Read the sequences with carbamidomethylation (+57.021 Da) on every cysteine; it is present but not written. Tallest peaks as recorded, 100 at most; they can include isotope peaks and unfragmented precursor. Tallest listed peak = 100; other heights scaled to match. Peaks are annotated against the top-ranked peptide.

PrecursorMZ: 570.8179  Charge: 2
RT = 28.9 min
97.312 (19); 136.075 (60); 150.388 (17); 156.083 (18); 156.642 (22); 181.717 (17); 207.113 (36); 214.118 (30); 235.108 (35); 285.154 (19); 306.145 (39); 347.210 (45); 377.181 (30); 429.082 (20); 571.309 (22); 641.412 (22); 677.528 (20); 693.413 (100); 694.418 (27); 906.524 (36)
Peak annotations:
| m/z | ion |
|---|---|
| 693.41 | y6 |
| 347.21 | y6^2+ |
| 906.52 | y9 +AAA |
| 235.11 | b2 +YA |
| 306.15 | b3 +A |
| 377.18 | b4 +A |
| 207.11 | a2 |
| 214.12 | int. AAA |
| 285.15 | int. AAAA |
| 136.08 | Imm-Y |
| 694.42 | y6 isotope |
Assignment: YAAAAPHVKGR
Certainty: high, 90%
PTMs: none
Elemental formula: C51H81N17O13
Calculated mass: 1139.6200 Da
Precursor error: +1.1 ppm
Backbone bonds with an ion: 4 of 10
Precursor neutral mass: 1139.621 Da
Residues the ladder does not order: Y1-A2, P6-R11

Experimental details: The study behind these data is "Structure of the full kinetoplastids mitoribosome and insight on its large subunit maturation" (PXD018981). Species listed for the study: Leishmania tarentolae and Trypanosoma cruzi cruzi. Digest: trypsin. The instrument in this experiment was Q Exactive.